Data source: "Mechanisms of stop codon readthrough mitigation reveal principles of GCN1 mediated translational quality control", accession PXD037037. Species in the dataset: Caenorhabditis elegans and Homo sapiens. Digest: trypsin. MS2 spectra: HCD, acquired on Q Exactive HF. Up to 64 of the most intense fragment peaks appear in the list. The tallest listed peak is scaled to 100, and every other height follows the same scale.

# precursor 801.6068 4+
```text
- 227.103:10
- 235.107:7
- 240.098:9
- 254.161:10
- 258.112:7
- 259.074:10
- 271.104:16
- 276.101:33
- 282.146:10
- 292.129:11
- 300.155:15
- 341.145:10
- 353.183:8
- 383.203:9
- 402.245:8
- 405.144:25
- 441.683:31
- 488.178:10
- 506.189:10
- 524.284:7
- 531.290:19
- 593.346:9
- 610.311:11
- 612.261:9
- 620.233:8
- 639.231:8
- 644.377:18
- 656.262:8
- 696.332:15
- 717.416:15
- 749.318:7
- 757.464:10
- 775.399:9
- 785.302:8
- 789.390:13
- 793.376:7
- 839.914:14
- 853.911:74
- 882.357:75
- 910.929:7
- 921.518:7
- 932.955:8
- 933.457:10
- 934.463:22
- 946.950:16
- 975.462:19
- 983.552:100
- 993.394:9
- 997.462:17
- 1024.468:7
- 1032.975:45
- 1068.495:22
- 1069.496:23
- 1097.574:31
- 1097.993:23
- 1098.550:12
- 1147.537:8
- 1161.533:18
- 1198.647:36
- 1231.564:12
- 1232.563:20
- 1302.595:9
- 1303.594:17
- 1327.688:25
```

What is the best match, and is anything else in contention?
RPEPLPEDERPGGFEWGDEQPEQEQHD, 99%

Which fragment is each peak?
254.161 b2 | 271.104 y2 | 383.203 b3 | 441.683 y7²⁺ | 488.178 internal-EWGD | 593.346 b5 | 610.311 b10²⁺ | 612.261 internal-PEQEQ | 639.231 y5-NH3 | 656.262 y5 | 749.318 internal-PEQEQH | 785.302 y6 | 789.390 b14²⁺ | 853.911 b15²⁺ | 882.357 y7 | 934.463 b8 | 946.950 b16²⁺ | 975.462 b17²⁺ | 993.394 y8-NH3 | 1024.468 b18-NH3²⁺ | 1032.975 b18²⁺ | 1161.533 b20²⁺

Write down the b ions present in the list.
b2, b3, b5, b8, b10, b14, b15, b16, b17, b18 and b20.